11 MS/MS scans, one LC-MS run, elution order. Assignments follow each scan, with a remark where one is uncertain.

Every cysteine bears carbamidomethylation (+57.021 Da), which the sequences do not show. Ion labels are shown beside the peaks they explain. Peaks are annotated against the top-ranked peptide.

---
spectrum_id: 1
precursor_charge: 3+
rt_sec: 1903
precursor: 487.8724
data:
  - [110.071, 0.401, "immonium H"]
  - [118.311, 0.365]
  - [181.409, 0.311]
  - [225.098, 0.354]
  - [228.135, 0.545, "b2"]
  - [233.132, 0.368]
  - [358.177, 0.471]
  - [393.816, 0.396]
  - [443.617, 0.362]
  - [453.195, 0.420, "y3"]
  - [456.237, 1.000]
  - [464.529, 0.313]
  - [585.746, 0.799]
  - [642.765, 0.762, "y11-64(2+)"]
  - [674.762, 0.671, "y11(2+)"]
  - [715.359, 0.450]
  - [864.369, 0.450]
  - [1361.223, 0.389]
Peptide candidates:
1) INM[Oxidation]SHASHDM[Oxidation]MR	toss-up
2) INM[Oxidation]SHASHDMM[Oxidation]R	toss-up

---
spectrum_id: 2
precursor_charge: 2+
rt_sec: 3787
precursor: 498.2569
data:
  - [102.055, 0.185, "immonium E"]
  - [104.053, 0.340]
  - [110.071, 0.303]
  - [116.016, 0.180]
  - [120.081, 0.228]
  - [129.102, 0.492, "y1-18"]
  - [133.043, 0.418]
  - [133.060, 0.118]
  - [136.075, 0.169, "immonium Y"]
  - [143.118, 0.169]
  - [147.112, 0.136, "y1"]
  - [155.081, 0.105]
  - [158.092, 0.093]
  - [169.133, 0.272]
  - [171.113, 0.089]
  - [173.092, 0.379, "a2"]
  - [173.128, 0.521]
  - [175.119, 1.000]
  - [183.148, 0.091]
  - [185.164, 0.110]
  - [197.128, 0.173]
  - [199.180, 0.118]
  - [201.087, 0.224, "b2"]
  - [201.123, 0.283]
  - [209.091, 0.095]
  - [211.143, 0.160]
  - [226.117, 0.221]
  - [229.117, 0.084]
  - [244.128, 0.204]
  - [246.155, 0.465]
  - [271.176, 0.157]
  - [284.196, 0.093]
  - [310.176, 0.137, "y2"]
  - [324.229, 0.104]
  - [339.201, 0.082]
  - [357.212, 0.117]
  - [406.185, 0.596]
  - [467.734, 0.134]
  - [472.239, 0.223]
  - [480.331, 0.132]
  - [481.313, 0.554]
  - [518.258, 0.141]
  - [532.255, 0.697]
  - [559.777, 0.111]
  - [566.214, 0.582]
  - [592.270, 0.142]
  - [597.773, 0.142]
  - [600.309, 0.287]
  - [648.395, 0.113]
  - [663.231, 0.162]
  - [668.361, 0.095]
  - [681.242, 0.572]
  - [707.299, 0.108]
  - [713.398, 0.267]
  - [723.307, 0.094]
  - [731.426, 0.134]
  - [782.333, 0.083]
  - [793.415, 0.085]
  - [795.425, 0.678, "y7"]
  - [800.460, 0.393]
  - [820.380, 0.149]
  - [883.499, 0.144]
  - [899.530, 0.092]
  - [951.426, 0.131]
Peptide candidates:
1) AEGSLLDYK	very likely
Mass error: +2.1 ppm
Share of listed intensity explained: 16%
Bond coverage: 3 of 8

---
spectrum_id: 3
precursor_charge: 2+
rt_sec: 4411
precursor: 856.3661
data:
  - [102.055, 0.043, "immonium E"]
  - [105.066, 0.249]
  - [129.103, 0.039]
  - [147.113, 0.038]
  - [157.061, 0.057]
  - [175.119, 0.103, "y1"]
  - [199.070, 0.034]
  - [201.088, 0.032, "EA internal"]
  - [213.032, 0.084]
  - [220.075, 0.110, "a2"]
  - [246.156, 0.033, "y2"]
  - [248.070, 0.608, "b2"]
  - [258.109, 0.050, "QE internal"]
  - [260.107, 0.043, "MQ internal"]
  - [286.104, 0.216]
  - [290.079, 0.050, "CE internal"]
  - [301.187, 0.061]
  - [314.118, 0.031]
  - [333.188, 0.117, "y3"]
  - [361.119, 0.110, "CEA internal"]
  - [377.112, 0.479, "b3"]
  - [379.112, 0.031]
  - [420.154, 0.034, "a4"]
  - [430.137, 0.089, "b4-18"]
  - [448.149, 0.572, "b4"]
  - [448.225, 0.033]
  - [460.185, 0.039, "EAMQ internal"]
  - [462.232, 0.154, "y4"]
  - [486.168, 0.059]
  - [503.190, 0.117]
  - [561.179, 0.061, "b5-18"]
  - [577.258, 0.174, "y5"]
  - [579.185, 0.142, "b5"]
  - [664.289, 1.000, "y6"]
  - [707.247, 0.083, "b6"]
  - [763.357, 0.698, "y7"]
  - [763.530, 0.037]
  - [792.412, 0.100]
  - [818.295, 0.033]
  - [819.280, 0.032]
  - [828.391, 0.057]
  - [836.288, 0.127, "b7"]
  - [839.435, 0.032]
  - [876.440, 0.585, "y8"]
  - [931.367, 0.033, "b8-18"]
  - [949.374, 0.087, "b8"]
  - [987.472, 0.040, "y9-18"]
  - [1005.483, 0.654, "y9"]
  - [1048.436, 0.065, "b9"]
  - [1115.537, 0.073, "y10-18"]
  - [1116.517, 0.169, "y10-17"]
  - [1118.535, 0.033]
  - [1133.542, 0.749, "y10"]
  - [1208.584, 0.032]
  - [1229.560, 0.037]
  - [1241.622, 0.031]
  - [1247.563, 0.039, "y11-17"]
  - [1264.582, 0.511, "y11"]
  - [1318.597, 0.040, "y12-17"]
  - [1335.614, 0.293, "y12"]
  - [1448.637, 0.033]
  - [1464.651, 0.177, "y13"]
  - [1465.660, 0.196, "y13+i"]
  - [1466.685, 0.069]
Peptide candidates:
1) SCEAMQELVSDESAR	near certain
Mass error: -0.7 ppm
Share of listed intensity explained: 85%
Bond coverage: 13 of 14

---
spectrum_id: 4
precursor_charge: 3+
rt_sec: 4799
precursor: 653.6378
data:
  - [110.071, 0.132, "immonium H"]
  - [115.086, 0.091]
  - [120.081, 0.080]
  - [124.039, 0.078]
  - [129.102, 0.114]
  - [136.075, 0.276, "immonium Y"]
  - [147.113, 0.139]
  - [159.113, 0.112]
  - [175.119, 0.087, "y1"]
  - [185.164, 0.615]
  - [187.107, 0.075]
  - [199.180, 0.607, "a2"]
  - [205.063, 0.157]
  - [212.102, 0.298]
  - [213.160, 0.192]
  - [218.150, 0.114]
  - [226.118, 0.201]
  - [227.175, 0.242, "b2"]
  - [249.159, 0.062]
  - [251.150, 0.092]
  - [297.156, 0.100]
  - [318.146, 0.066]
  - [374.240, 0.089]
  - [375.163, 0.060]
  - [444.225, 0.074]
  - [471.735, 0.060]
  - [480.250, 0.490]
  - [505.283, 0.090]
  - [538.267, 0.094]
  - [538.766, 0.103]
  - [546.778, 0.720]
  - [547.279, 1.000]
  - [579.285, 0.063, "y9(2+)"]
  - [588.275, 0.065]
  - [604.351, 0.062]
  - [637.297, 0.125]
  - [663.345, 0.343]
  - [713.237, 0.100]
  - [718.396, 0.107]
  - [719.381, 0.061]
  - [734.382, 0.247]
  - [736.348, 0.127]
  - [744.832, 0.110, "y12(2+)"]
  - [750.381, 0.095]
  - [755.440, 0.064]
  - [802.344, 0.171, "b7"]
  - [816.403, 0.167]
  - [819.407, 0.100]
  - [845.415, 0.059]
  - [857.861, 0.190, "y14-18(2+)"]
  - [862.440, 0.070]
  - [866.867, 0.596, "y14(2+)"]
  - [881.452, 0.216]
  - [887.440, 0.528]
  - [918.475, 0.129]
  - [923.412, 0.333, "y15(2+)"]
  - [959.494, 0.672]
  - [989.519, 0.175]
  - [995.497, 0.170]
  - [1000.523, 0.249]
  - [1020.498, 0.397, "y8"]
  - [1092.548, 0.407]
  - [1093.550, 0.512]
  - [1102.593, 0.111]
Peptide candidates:
1) ILEDSEDHPDVEELYR	very likely
Mass error: +0.5 ppm
Share of listed intensity explained: 24%
Bond coverage: 6 of 15
Likely interfering peptide: VIPNYNVMGVAK [z=2] - y1 147.113, b2 213.160, y2 218.150, y4 374.240, y5 505.283, y6 604.351, y8 881.452, y9 995.497, y10 1092.548

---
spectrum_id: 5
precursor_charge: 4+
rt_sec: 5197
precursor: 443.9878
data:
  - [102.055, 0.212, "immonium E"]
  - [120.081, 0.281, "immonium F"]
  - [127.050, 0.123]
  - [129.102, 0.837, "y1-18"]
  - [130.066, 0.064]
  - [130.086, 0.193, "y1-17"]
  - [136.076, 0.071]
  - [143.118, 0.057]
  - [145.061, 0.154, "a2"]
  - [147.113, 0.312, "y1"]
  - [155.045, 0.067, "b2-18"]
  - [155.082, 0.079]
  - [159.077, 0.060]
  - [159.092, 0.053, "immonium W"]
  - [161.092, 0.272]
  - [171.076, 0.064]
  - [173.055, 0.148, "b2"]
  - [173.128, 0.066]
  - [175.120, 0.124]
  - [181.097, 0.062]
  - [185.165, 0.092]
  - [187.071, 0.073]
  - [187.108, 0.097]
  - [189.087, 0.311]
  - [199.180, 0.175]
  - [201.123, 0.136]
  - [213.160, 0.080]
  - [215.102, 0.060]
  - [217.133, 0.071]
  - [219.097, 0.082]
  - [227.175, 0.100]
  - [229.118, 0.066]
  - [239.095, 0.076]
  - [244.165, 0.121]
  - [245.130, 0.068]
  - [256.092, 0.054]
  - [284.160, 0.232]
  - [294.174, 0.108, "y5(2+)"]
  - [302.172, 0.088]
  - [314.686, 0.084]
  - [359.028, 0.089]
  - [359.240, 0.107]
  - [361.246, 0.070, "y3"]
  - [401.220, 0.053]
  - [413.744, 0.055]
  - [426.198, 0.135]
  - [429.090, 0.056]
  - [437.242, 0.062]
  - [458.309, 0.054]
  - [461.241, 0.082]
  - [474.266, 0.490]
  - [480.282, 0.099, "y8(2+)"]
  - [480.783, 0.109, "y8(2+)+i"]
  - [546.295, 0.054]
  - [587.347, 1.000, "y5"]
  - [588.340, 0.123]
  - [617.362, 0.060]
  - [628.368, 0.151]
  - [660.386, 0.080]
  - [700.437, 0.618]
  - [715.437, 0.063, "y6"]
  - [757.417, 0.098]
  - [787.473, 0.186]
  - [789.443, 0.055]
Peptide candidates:
1) DGEGWRIPFKPETLK	very likely
Mass error: -2.0 ppm
Share of listed intensity explained: 39%
Bond coverage: 6 of 14
Likely interfering peptide: TSLLDAIR [z=2] - y1 175.120, b2 189.087, b3 302.172, y3 359.240, y4 474.266, y6 700.437, y7 787.473

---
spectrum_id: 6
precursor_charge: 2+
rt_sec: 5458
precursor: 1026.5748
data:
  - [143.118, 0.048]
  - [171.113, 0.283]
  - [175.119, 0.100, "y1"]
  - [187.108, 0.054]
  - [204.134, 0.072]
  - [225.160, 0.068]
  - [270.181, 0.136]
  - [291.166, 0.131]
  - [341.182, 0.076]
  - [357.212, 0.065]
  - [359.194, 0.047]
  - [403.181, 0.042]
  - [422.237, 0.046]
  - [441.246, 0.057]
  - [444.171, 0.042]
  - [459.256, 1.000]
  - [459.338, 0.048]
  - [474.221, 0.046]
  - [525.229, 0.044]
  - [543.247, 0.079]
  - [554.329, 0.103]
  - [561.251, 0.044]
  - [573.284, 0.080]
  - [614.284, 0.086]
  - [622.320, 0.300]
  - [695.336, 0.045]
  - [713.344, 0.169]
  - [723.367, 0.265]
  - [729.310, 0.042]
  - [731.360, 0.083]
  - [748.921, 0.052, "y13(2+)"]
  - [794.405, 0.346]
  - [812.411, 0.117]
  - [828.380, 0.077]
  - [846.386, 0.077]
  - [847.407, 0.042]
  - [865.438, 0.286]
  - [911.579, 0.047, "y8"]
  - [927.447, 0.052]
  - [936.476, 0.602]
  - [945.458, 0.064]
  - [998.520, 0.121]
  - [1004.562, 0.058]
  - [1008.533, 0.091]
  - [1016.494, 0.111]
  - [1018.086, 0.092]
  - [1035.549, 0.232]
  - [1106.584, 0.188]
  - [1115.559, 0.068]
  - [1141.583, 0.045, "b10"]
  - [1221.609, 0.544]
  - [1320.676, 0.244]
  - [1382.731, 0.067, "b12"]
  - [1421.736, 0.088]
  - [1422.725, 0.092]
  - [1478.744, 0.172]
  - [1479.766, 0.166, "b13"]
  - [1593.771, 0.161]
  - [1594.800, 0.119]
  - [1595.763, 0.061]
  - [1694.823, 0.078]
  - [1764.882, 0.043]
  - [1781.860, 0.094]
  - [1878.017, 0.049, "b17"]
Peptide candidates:
1) LTVIENGREEQLPLTLAR	very likely
Mass error: -1.2 ppm
Share of listed intensity explained: 6%
Bond coverage: 5 of 17
Likely interfering peptide: VAVSTDGTVDAVAAATYPASGK [z=2] - b2 171.113, y2 204.134, b3 270.181, y3 291.166, b4 357.212, y5 459.256, b6 573.284, y6 622.320, y7 723.367, b8 731.360, y8 794.405, y9 865.438, y10 936.476, b10 945.458, b11 1016.494, y11 1035.549, y12 1106.584, b12 1115.559, y13 1221.609, y14 1320.676, y15 1421.736, y16 1478.744, y17 1593.771, y18 1694.823, y19 1781.860

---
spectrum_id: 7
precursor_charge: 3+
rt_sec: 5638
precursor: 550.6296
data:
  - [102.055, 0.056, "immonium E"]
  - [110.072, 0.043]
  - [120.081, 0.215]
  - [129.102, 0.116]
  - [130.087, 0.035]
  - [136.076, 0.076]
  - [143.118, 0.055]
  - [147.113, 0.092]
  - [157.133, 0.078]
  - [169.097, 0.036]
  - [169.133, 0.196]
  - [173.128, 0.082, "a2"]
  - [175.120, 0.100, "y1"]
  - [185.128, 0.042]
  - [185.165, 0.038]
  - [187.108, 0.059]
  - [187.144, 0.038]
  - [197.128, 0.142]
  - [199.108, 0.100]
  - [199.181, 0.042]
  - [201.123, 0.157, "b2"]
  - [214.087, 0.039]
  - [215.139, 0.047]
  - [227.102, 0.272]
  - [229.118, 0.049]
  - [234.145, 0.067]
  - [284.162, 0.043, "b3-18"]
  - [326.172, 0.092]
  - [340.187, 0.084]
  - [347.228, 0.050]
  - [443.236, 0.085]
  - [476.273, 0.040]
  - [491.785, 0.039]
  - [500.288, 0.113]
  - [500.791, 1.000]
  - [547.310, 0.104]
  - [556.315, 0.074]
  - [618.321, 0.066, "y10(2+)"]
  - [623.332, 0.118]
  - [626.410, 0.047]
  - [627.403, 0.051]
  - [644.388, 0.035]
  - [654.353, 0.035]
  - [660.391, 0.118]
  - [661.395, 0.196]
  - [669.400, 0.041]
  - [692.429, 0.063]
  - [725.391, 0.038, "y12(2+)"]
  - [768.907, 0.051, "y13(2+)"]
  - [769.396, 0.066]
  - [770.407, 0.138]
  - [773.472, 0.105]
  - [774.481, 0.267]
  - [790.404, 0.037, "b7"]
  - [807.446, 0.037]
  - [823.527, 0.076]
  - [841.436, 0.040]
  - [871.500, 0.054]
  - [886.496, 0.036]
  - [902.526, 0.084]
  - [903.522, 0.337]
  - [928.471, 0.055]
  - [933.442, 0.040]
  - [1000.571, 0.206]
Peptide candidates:
1) ISTLLDM[Oxidation]TLKDVER	very likely
Mass error: -2.2 ppm
Share of listed intensity explained: 10%
Bond coverage: 5 of 13
Likely interfering peptide: VPEIIAELSK [z=2] - y1 147.113, b2 197.128, y2 234.145, b3 326.172, y3 347.228, y4 476.273, y5 547.310, y6 660.391, y8 902.526

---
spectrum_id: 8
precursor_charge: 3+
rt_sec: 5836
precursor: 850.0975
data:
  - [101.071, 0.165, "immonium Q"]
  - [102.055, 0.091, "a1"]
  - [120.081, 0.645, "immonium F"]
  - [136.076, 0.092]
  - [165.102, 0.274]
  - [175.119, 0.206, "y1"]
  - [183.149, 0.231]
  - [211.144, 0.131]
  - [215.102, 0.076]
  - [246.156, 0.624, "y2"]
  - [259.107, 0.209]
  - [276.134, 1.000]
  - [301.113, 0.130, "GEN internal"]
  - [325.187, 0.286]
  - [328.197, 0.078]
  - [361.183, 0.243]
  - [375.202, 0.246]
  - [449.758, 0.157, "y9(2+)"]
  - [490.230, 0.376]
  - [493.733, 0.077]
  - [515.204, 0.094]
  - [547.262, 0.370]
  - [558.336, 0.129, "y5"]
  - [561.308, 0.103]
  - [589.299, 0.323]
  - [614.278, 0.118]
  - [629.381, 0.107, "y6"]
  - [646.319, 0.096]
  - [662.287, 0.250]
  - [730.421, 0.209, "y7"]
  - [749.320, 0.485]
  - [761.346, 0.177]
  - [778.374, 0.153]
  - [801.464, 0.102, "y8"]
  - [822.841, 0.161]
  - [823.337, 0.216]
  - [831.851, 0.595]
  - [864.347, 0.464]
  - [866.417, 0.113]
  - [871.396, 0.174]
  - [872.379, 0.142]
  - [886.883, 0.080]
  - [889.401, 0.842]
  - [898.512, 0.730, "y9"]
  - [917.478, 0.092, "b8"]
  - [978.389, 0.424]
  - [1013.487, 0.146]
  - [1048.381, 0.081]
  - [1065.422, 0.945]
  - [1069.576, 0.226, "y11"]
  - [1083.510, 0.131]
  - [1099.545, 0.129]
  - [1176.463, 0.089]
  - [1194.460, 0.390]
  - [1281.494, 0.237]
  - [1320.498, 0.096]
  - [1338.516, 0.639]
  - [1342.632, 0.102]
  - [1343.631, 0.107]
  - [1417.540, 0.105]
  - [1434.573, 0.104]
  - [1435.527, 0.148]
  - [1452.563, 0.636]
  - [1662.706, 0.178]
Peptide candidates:
1) EGENLKFVFESAQGNPATAAQIAR	very likely
Mass error: -0.4 ppm
Share of listed intensity explained: 22%
Bond coverage: 9 of 23
Likely interfering peptide: FQVDVGDQPLNGSESNDSDWDAR [z=3] - b2 276.134, y3 361.183, b3 375.202, b4 490.230, y4 547.262, b5 589.299, b6 646.319, y5 662.287, y6 749.320, b7 761.346, y7 864.347, b8 889.401, y8 978.389, y9 1065.422, b10 1099.545, y10 1194.460, y11 1281.494, y12 1338.516, y13 1452.563, y15 1662.706

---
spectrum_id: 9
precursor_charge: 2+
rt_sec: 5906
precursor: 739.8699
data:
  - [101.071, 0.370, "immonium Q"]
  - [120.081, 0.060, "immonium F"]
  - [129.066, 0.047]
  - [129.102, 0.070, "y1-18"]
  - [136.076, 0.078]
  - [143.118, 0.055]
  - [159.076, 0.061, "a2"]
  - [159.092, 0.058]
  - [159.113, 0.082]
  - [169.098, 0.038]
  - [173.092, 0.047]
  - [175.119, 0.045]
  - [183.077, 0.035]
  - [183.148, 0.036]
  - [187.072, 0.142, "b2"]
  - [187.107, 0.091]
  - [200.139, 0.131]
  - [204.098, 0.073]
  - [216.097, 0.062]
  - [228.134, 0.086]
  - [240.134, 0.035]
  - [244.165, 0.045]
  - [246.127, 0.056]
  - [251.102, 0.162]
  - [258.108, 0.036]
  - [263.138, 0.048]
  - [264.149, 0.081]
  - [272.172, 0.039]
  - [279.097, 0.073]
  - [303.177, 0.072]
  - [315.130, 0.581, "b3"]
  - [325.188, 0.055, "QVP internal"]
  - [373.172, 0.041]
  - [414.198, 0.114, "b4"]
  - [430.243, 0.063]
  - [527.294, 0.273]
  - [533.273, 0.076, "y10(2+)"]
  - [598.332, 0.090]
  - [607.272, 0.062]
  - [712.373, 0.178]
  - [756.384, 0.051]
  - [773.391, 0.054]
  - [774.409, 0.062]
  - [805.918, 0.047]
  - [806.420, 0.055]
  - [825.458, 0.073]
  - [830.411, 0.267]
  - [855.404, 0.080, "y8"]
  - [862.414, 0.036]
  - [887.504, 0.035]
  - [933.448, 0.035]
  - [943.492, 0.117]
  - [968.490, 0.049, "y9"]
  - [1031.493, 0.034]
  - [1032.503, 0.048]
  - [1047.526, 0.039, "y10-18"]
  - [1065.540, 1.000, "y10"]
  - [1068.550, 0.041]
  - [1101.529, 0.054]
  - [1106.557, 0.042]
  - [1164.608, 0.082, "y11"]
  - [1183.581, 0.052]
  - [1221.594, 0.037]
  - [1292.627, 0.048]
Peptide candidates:
1) DAQVPINMSAFGTK	very likely
Mass error: +1.2 ppm
Share of listed intensity explained: 44%
Bond coverage: 5 of 13
Likely interfering peptide: DYTNLVAEKDGWLNAPPGTR [z=3] - y1 175.119, b2 279.097, y4 430.243, y5 527.294, y6 598.332, b5 607.272, y7 712.373, y8 825.458, y11 1183.581

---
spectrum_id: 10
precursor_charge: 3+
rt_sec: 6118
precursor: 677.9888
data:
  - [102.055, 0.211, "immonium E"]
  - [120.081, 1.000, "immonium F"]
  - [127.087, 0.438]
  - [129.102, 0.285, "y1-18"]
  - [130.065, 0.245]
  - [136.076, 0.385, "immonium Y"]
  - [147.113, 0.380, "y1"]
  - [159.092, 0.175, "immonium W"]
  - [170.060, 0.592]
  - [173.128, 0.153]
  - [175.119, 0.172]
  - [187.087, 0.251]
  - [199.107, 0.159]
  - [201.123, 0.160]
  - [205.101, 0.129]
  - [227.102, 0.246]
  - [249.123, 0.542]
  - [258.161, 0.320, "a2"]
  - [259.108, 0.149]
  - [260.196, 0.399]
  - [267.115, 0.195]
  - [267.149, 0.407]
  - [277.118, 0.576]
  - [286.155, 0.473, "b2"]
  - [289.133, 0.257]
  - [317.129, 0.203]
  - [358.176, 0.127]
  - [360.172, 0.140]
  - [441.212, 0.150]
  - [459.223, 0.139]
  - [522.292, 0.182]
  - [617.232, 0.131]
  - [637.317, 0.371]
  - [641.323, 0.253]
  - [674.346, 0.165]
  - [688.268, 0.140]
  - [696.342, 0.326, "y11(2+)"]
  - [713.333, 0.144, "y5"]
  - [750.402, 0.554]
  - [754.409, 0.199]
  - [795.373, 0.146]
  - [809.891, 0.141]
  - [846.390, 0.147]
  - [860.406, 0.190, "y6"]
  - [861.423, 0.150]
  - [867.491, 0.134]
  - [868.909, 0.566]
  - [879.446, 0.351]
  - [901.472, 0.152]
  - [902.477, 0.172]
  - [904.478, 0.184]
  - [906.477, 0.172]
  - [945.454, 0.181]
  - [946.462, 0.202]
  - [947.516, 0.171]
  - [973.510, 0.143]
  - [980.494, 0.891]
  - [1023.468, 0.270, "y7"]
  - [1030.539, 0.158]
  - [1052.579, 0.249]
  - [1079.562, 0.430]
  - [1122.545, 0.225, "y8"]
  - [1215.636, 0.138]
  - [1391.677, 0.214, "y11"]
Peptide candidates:
1) VWEPEPATVYFWDHQK	very likely
Mass error: -4.0 ppm
Share of listed intensity explained: 27%
Bond coverage: 7 of 15
Likely interfering peptide: TVSKDDEAVLANLEQELR [z=3] - y1 175.119, b2 201.123, y5 674.346, b8 846.390, y7 901.472, b9 945.454

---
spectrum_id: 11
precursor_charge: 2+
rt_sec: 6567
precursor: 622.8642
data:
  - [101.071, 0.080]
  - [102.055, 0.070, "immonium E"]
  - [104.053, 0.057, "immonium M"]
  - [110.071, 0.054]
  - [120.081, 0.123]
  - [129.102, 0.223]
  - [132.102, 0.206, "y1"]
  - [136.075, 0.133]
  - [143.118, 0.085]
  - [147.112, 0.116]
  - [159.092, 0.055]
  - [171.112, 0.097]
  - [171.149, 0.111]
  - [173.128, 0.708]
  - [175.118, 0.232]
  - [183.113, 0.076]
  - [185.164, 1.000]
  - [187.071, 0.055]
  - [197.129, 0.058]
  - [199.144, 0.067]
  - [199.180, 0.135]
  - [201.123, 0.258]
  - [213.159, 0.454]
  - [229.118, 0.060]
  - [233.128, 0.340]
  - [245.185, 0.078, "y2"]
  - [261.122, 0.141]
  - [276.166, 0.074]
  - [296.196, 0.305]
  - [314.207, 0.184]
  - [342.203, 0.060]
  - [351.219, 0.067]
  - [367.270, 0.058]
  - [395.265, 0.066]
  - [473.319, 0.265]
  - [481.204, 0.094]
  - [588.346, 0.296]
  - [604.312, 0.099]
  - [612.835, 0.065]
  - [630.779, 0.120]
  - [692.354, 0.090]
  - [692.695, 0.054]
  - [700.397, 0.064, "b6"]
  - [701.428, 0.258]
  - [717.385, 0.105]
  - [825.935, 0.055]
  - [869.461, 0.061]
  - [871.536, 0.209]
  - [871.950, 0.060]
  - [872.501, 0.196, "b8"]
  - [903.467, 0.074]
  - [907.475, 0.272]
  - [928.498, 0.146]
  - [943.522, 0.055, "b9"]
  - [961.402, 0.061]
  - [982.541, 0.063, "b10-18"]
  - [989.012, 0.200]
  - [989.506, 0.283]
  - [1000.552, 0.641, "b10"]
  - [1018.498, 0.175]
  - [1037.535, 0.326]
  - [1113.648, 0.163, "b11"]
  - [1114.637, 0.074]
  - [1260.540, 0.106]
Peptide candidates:
1) KVVELMTAAGLI	very likely
Mass error: -5.7 ppm
Share of listed intensity explained: 15%
Bond coverage: 5 of 11
Likely interfering peptide: LVTVPYANDREDLEGLLDAVKR [z=4] - y1 175.118, b2 213.159, b3 314.207, y4 473.319, y5 588.346, y6 701.428, y8 871.536

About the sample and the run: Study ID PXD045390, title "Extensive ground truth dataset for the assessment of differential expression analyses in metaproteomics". Peptides were produced with trypsin as the protease. The instrument was Orbitrap Exploris 480, and the fragmentation method was HCD.